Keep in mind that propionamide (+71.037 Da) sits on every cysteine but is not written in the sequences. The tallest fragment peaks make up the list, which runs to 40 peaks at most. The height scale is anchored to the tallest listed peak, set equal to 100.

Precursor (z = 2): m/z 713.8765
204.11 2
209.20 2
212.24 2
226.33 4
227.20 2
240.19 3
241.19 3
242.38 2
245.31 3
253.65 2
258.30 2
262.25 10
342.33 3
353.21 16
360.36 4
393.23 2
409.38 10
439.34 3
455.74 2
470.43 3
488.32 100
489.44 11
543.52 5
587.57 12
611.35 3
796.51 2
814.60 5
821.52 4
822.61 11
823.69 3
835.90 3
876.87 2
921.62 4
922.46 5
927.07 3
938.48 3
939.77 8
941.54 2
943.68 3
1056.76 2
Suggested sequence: EQLIQ[Deamidated]NLVPEDK
Conf.: fairly high, 95%
PTMs: deamidation on Q5
Theoretical neutral mass: 1425.7351 Da
Matched intensity: 72%
Bonds covered: 7 of 11
Source protein: L-lactate dehydrogenase C chain (Ldhc, P00342)
Species: Mus musculus
Measured neutral mass: 1425.738 Da
Peak annotations: {"b2-H2O": 240.19, "y2-NH3": 245.31, "b2": 258.30, "y2": 262.25, "b3-H2O": 353.21, "y4-H2O": 470.43, "y4": 488.32, "y4 isotope": 489.44, "y5": 587.57, "y7-H2O": 796.51, "y7": 814.60, "b7-H2O": 822.61, "b8-H2O": 921.62, "b8": 939.77, "y8": 943.68, "y9": 1056.76}

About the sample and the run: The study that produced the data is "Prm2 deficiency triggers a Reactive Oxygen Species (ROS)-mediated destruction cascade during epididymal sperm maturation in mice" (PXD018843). The sample derives from Mus musculus. The study asks how loss of protamine 2 causes secondary sperm defects in mice. Epididymal sperm proteomes of Prm2-deficient, heterozygous and wild-type males were compared by label-free quantitative proteomics. The peptides result from digestion with trypsin. MS/MS on LTQ Orbitrap Elite, fragmentation by CID. Fragment masses are of low resolution, good to about 0.5 m/z.